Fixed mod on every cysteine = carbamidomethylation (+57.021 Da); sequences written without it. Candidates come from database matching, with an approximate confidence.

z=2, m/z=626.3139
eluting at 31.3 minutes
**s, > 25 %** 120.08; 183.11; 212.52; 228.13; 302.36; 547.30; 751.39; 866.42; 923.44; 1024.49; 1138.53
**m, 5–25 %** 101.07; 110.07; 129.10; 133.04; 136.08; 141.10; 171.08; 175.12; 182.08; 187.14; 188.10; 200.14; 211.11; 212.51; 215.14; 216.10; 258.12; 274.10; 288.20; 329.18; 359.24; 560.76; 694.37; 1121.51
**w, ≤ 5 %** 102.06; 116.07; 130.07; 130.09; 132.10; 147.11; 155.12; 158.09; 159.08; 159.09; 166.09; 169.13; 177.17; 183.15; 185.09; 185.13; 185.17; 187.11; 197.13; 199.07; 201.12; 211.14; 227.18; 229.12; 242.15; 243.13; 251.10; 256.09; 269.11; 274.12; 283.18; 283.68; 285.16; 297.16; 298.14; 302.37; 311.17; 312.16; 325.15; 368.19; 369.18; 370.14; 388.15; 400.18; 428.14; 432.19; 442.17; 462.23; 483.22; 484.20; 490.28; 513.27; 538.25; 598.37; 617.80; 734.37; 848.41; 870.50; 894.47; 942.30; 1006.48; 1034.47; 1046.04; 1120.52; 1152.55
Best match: INTGDGFGMALR
Confidence in the match: 99%
Elemental formula: C53H86N16O17S
Calculated mass: 1250.6078 Da
Precursor mass error: +4.4 ppm
Share of listed intensity explained: 63%
Backbone bonds with an ion: 11 of 11
Organism: Legionella pneumophila
Neutral mass: 1250.613 Da
Interpreted peaks: [(120.08, "Imm-F"), (158.09, "y1-NH3"), (159.08, "internal-TG"), (175.12, "y1"), (185.13, "internal-AL"), (188.10, "internal-NT-CO"), (200.14, "a2"), (211.11, "b2-NH3"), (216.10, "internal-NT"), (228.13, "b2"), (256.09, "internal-TGD-H2O"), (274.10, "internal-TGD"), (288.20, "y2"), (311.17, "b3-H2O"), (312.16, "b3-NH3"), (329.18, "b3"), (359.24, "y3"), (368.19, "b4-H2O"), (369.18, "b4-NH3"), (388.15, "internal-NTGD"), (483.22, "b5-H2O"), (484.20, "b5-NH3"), (490.28, "y4"), (547.30, "y5"), (560.76, "y11-H2O++"), (617.80, "precursor-NH3++"), (694.37, "y6"), (734.37, "y7-NH3"), (751.39, "y7"), (848.41, "y8-H2O"), (866.42, "y8"), (923.44, "y9"), (1006.48, "y10-H2O"), (1024.49, "y10"), (1120.52, "y11-H2O"), (1121.51, "y11-NH3"), (1138.53, "y11")]

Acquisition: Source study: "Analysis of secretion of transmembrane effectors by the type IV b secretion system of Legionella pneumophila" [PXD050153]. Derived from Legionella pneumophila. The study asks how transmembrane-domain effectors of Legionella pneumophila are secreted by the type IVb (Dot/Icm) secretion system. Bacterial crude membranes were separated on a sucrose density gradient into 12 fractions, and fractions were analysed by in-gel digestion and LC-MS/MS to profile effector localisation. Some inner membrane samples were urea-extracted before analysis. Proteins were subjected to digestion with trypsin. Mass spectrometer Q Exactive, fragmentation HCD.